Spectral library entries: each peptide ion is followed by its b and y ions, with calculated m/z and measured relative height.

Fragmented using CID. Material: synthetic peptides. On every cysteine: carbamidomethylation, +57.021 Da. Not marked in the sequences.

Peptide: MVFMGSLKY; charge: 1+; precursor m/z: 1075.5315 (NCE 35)
310.176: 2% y2 | 378.185: 14% b3 | 423.260: 9% y3 | 509.225: 7% b4 | 510.292: 9% y4 | 566.247: 9% b5 | 567.314: 17% y5 | 653.279: 20% b6 |
698.354: 41% y6 | 766.363: 48% b7 | 845.423: 50% y7 | 894.458: 100% b8 | 944.491: 3% y8

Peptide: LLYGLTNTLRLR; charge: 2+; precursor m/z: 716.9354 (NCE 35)
227.175: 11% b2 | 288.203: 18% y2 | 386.743: 4% y6²⁺ | 390.239: 5% b3 | 437.267: 8% y7²⁺ | 444.304: 6% y3 | 447.260: 15% b4 | 493.809: 6% y8²⁺ |
522.320: 14% y9²⁺ | 557.388: 8% y4 | 560.344: 7% b5 | 573.338: 12% b10²⁺ | 603.851: 100% y10²⁺ | 629.880: 5% b11²⁺ | 658.436: 19% y5 | 660.393: 56% y11²⁺ |
661.392: 30% b6 | 772.479: 15% y6 | 775.435: 3% b7 | 873.526: 28% y7 | 876.483: 4% b8 | 986.611: 7% y8 | 989.567: 2% b9 | 1043.632: 16% y9 |
1145.668: 34% b10 | 1206.695: 10% y10 | 1258.752: 53% b11

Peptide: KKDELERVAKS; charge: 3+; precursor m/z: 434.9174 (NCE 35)
129.102: 17% b2²⁺ | 234.145: 2% y2 | 257.197: 4% b2 | 280.679: 6% y5²⁺ | 345.201: 1% y6²⁺ | 372.224: 6% b3 | 401.743: 20% y7²⁺ | 404.250: 6% y4 |
450.251: 4% b7²⁺ | 466.264: 20% y8²⁺ | 499.785: 4% b8²⁺ | 501.267: 5% b4 | 523.777: 60% y9²⁺ | 535.304: 41% b9²⁺ | 560.352: 7% y5 | 587.825: 85% y10²⁺ |
599.351: 100% b10²⁺ | 743.393: 2% b6 | 802.478: 1% y7 | 931.521: 2% y8 | 1046.548: 2% y9 | 1069.600: 2% b9

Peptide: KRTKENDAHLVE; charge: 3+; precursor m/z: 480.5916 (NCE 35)
148.060: 7% y1 | 247.129: 12% y2 | 257.677: 1% b4²⁺ | 322.198: 1% b5²⁺ | 360.213: 1% y3 | 399.193: 56% y7²⁺ | 436.733: 7% b7²⁺ | 463.714: 1% y8²⁺ |
472.251: 1% b8²⁺ | 527.762: 1% y9²⁺ | 540.781: 62% b9²⁺ | 568.309: 2% y5 | 597.323: 86% b10²⁺ | 646.857: 100% b11²⁺ | 656.336: 3% y11²⁺

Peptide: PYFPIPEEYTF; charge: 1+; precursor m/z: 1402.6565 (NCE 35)
408.192: 3% b3 | 505.245: 7% b4 | 559.240: 1% y4 | 618.329: 24% b5 | 715.381: 2% b6 | 785.335: 100% y6 | 844.424: 6% b7 | 898.419: 3% y7 |
973.467: 14% b8 | 995.472: 55% y8 | 1136.530: 22% b9 | 1142.540: 44% y9 | 1237.578: 16% b10 | 1305.604: 1% y10

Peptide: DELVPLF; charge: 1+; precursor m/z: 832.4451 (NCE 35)
245.077: 2% b2 | 279.170: 2% y2 | 358.161: 7% b3 | 376.223: 100% y3 | 457.229: 17% b4 | 475.292: 3% y4 | 554.282: 8% b5 | 588.376: 2% y5 |
667.366: 28% b6

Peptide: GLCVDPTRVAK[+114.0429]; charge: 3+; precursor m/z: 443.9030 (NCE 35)
171.113: 9% b2 | 261.156: 7% y1 | 331.143: 18% b3 | 332.193: 17% y2 | 393.235: 31% y6²⁺ | 430.212: 4% b4 | 431.261: 11% y3 | 450.749: 3% y7²⁺ |
500.283: 44% y8²⁺ | 535.277: 4% b10²⁺ | 545.239: 6% b5 | 580.298: 100% y9²⁺ | 587.362: 1% y4 | 636.840: 2% y10²⁺ | 785.463: 3% y6 | 899.440: 2% b8 |
900.490: 3% y7

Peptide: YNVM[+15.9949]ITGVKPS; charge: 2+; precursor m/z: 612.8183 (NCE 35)
203.103: 27% y2 | 278.114: 18% b2 | 331.198: 73% y3 | 474.265: 18% y9²⁺ | 487.287: 18% y5 | 524.217: 18% b4 | 560.297: 45% b10²⁺ | 588.335: 36% y6 |
637.301: 18% b5 | 701.419: 18% y7 | 738.349: 18% b6 | 848.455: 27% y8 | 894.439: 100% b8 | 947.523: 27% y9 | 1022.534: 45% b9

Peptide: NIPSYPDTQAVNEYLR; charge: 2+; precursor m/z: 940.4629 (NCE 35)
575.282: 1% b5 | 694.352: 2% y5 | 734.857: 2% y12²⁺ | 826.899: 100% y14²⁺ | 864.457: 1% y7 | 883.441: 1% y15²⁺ | 1093.564: 1% y9 | 1305.643: 15% y11 |
1468.707: 1% y12 | 1652.792: 3% y14

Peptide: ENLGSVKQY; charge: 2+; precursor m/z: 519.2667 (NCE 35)
182.081: 60% y1 | 244.093: 6% b2 | 269.155: 16% y4²⁺ | 310.140: 22% y2 | 357.177: 8% b3 | 364.701: 8% b7²⁺ | 397.724: 30% y7²⁺ | 414.198: 24% b4 |
428.730: 100% b8²⁺ | 438.235: 32% y3 | 454.745: 20% y8²⁺ | 501.230: 88% b5 | 537.303: 8% y4 | 600.299: 4% b6 | 624.335: 8% y5 | 681.357: 18% y6 |
728.394: 72% b7 | 794.441: 10% y7 | 856.452: 58% b8 | 908.484: 2% y8

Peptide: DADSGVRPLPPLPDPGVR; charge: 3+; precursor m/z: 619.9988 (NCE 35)
187.071: 2% b2 | 214.634: 2% y4²⁺ | 302.098: 4% b3 | 320.674: 33% y6²⁺ | 389.130: 4% b4 | 399.691: 2% b8²⁺ | 425.743: 4% y8²⁺ | 428.262: 54% y4 |
446.152: 4% b5 | 456.233: 11% b9²⁺ | 474.269: 100% y9²⁺ | 504.759: 40% b10²⁺ | 543.289: 3% y5 | 545.220: 10% b6 | 553.285: 35% b11²⁺ | 579.338: 11% y11²⁺ |
609.828: 61% b12²⁺ | 640.341: 96% y6 | 657.388: 16% y12²⁺ | 658.354: 5% b13²⁺ | 701.321: 7% b7 | 706.922: 12% y13²⁺ | 715.867: 15% b14²⁺ | 735.433: 26% y14²⁺ |
753.425: 4% y7 | 764.394: 1% b15²⁺ | 778.949: 23% y15²⁺ | 798.374: 3% b8 | 836.462: 25% y16²⁺ | 842.439: 1% b17²⁺ | 850.478: 35% y8 | 911.458: 62% b9 |
947.531: 10% y9 | 1008.511: 1% b10 | 1218.648: 16% b12